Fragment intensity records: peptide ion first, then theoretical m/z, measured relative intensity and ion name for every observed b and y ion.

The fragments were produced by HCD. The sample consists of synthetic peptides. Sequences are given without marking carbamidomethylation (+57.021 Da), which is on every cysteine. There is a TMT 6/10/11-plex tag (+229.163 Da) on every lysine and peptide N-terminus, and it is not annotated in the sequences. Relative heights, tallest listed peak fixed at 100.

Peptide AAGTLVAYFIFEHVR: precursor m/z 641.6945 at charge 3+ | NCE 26
[
1181.61 = 14 (y9)
1123.63 = 10 (b9)
1110.57 = 24 (y8)
976.57 = 24 (b8)
947.51 = 48 (y7)
874.98 = 10 (b14^2)
825.45 = 10 (b13^2)
813.50 = 81 (b7)
800.44 = 62 (y6)
742.47 = 38 (b6)
687.36 = 95 (y5)
643.40 = 100 (b5)
640.84 = 10 (y10^2)
591.31 = 29 (y9^2)
555.79 = 38 (y8^2)
540.29 = 33 (y4)
530.31 = 19 (b4)
474.26 = 33 (y7^2)
411.25 = 29 (y3)
400.72 = 29 (y6^2)
372.24 = 38 (b2)
344.18 = 14 (y5^2)
274.19 = 14 (y2)
175.12 = 14 (y1)
]

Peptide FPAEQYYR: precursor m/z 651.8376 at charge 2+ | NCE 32
[
1128.56 = 9 (b7)
965.49 = 19 (b6)
926.44 = 100 (y7)
829.38 = 5 (y6)
802.43 = 26 (b5)
758.35 = 2 (y5)
674.37 = 21 (b4)
629.30 = 17 (y4)
545.33 = 9 (b3)
501.25 = 2 (y3)
474.29 = 2 (b2)
463.72 = 4 (y7^2)
377.24 = 57 (b1)
338.18 = 4 (y2)
175.12 = 26 (y1)
]

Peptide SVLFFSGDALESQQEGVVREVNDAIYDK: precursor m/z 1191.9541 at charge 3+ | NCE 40
[
1395.74 = 6 (b11)
1368.69 = 3 (b23^2)
1332.67 = 5 (y22^2)
1295.67 = 4 (y9)
1266.69 = 5 (b10)
1246.65 = 7 (y20^2)
1166.63 = 5 (y8)
1153.61 = 13 (b9)
1090.06 = 7 (y17^2)
1082.57 = 29 (b8)
1067.56 = 8 (y7)
967.55 = 3 (b7)
953.51 = 6 (y6)
910.52 = 9 (b6)
853.97 = 10 (y13^2)
838.49 = 34 (y5)
823.49 = 24 (b5)
767.45 = 7 (y4)
676.42 = 61 (b4)
654.37 = 25 (y3)
529.35 = 90 (b3)
491.30 = 18 (y2)
416.27 = 91 (b2)
376.28 = 100 (y1)
317.20 = 82 (b1)
]

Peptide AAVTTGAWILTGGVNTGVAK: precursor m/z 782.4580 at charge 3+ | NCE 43
[
1245.74 = 2 (y11)
1132.65 = 5 (y10)
1100.63 = 6 (b9)
1031.60 = 9 (y9)
987.55 = 28 (b8)
974.58 = 3 (y8)
818.49 = 14 (y6)
801.47 = 100 (b7)
730.43 = 38 (b6)
704.45 = 11 (y5)
673.41 = 10 (b5)
603.40 = 23 (y4)
572.36 = 13 (b4)
546.38 = 9 (y3)
471.31 = 19 (b3)
447.31 = 37 (y2)
376.28 = 28 (y1)
372.24 = 14 (b2)
301.21 = 3 (b1)
]

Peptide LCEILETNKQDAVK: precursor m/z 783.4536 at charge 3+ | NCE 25
[
1088.59 = 4 (b7)
1003.55 = 32 (y13^2)
987.54 = 24 (b6)
987.04 = 28 (b13^2)
937.51 = 11 (b12^2)
923.54 = 10 (y12^2)
901.99 = 100 (b11^2)
859.02 = 17 (y11^2)
858.50 = 8 (b5)
844.48 = 13 (b10^2)
802.47 = 14 (y10^2)
789.47 = 9 (y5)
780.45 = 16 (b9^2)
745.93 = 9 (y9^2)
745.41 = 8 (b4)
681.41 = 20 (y8^2)
661.41 = 10 (y4)
632.33 = 7 (b3)
630.89 = 6 (y7^2)
573.87 = 6 (y6^2)
546.38 = 44 (y3)
503.28 = 4 (b2)
475.34 = 4 (y2)
376.28 = 15 (y1)
343.25 = 10 (b1)
]

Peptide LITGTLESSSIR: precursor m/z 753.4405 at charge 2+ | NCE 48
[
1163.63 = 2 (y11)
1050.54 = 3 (y10)
957.58 = 4 (b7)
949.49 = 3 (y9)
828.54 = 7 (b6)
791.43 = 3 (y7)
715.46 = 30 (b5)
678.34 = 3 (y6)
614.41 = 18 (b4)
557.39 = 15 (b3)
549.30 = 21 (y5)
462.27 = 6 (y4)
456.34 = 33 (b2)
375.24 = 8 (y3)
343.25 = 100 (b1)
288.20 = 12 (y2)
175.12 = 79 (y1)
]

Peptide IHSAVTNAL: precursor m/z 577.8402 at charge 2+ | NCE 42
[
952.54 = 3 (b7)
838.50 = 3 (b6)
737.45 = 19 (b5)
638.38 = 76 (b4)
567.35 = 48 (b3)
512.29 = 2 (b8^2)
480.31 = 53 (b2)
476.77 = 5 (b7^2)
419.75 = 7 (b6^2)
369.23 = 20 (b5^2)
343.25 = 44 (b1)
319.69 = 100 (b4^2)
203.14 = 11 (y2)
132.10 = 15 (y1)
]

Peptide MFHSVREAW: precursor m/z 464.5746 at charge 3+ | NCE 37
[
1031.51 = 3 (y8)
884.44 = 7 (y7)
747.38 = 89 (y6)
732.37 = 3 (b4)
660.35 = 22 (y5)
645.34 = 6 (b3)
558.79 = 12 (b7^2)
508.28 = 100 (b2)
494.27 = 9 (b6^2)
442.72 = 4 (y7^2)
366.69 = 14 (b4^2)
361.21 = 87 (b1)
323.17 = 10 (b3^2)
205.10 = 13 (y1)
]

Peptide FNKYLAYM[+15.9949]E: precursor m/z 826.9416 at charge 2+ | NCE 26
[
1358.79 = 7 (b7)
1276.64 = 4 (y8)
1195.72 = 16 (b6)
1162.60 = 2 (y7)
1124.69 = 13 (b5)
1011.60 = 9 (b4)
848.54 = 6 (b3)
753.41 = 46 (b8^2)
679.90 = 100 (b7^2)
642.28 = 2 (y5)
598.37 = 85 (b6^2)
562.85 = 50 (b5^2)
529.20 = 3 (y4)
506.31 = 18 (b4^2)
491.28 = 5 (b2)
458.16 = 12 (y3)
377.24 = 10 (b1)
295.10 = 21 (y2)
148.06 = 1 (y1)
]

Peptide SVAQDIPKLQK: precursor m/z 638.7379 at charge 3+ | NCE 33
[
1184.81 = 1 (y6)
1071.73 = 8 (y5)
974.68 = 2 (y4)
799.51 = 7 (y10^2)
769.97 = 6 (b10^2)
749.97 = 12 (y9^2)
730.39 = 63 (b5)
714.45 = 5 (y8^2)
705.94 = 8 (b9^2)
650.42 = 8 (y7^2)
649.40 = 12 (b8^2)
617.42 = 11 (y3)
615.37 = 6 (b4)
592.91 = 100 (y6^2)
536.37 = 55 (y5^2)
504.33 = 9 (y2)
487.31 = 9 (b3)
416.27 = 9 (b2)
376.28 = 10 (y1)
317.20 = 9 (b1)
]

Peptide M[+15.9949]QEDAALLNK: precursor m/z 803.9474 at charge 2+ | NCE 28
[
1117.58 = 15 (b8)
1102.63 = 11 (y8)
1004.49 = 18 (b7)
973.59 = 22 (y7)
891.41 = 13 (b6)
858.56 = 100 (y6)
820.37 = 13 (b5)
787.52 = 23 (y5)
749.33 = 54 (b4)
716.49 = 29 (y4)
634.31 = 15 (b3)
603.40 = 40 (y3)
505.26 = 8 (b2)
490.32 = 47 (y2)
377.21 = 23 (b1)
376.28 = 40 (y1)
]

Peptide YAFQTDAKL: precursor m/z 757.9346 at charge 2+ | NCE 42
[
1122.64 = 9 (y8)
1051.60 = 9 (y7)
1026.51 = 8 (b7)
955.47 = 39 (b6)
904.53 = 10 (y6)
840.45 = 7 (b5)
776.47 = 20 (y5)
739.40 = 27 (b4)
692.39 = 4 (b8^2)
675.42 = 16 (y4)
611.34 = 41 (b3)
560.40 = 73 (y3)
489.36 = 25 (y2)
464.27 = 83 (b2)
393.23 = 100 (b1)
]

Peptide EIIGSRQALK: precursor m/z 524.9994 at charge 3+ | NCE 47
[
1013.59 = 2 (b7)
988.61 = 1 (y7)
885.54 = 2 (b6)
729.43 = 9 (b5)
688.46 = 9 (y4)
642.40 = 20 (b4)
607.89 = 8 (y9^2)
599.36 = 2 (b9^2)
585.38 = 30 (b3)
560.40 = 25 (y3)
551.35 = 4 (y8^2)
542.82 = 4 (b8^2)
507.30 = 3 (b7^2)
494.81 = 4 (y7^2)
489.36 = 34 (y2)
472.30 = 75 (b2)
466.30 = 1 (y6^2)
443.27 = 13 (b6^2)
422.78 = 2 (y5^2)
376.28 = 73 (y1)
359.21 = 100 (b1)
245.18 = 1 (y2^2)
]

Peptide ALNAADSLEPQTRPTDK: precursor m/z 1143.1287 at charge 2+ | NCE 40
[
1500.82 = 16 (y11)
1171.66 = 48 (y8)
1114.59 = 21 (b9)
985.55 = 13 (b8)
955.49 = 9 (b16^2)
946.55 = 6 (y6)
872.47 = 29 (b7)
785.44 = 57 (b6)
750.91 = 16 (y11^2)
689.40 = 47 (y4)
670.41 = 18 (b5)
599.37 = 32 (b4)
586.34 = 12 (y8^2)
528.33 = 74 (b3)
414.29 = 39 (b2)
376.28 = 68 (y1)
301.21 = 100 (b1)
]